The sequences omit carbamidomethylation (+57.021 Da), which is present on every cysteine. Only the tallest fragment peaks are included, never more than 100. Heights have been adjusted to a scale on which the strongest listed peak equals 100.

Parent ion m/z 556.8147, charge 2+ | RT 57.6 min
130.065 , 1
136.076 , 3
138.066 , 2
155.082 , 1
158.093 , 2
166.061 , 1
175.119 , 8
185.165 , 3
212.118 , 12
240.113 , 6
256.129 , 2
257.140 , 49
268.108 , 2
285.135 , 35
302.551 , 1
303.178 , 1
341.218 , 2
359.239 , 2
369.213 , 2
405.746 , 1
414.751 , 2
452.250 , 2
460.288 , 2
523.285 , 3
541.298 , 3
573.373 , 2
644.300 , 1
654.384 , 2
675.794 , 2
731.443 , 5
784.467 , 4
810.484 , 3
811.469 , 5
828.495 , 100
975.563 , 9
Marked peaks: y1 +R = 175.119, y3 +AI = 359.239, y4 +T = 460.288, y5 +L = 573.373, y7 +GT = 731.443, y8 +P = 828.495, y8^2 = 414.751, y9 +F = 975.563, b2 +HF = 285.135, y1-NH3 = 158.093, y8-H2O = 810.484, y8-NH3 = 811.469, y8-H2O^2 = 405.746, a2 = 257.140, internal PG = 155.082, internal PGT = 256.129, internal PGTL = 369.213, internal PGTLTA = 541.298
Potential peptides:
1) HFPGTLTAIR | firm
Chemical formula: C51H81N15O13; Calculated mass: 1111.6138 Da; Precursor error: +0.9 ppm; Cleavages seen: 7 of 9; Precursor neutral mass: 1111.615 Da

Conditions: Organism: Cajanus cajan. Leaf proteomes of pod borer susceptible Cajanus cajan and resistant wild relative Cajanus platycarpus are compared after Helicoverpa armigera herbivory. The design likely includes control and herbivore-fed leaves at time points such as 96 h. Protease used: trypsin. The instrument in this experiment was Q Exactive HF.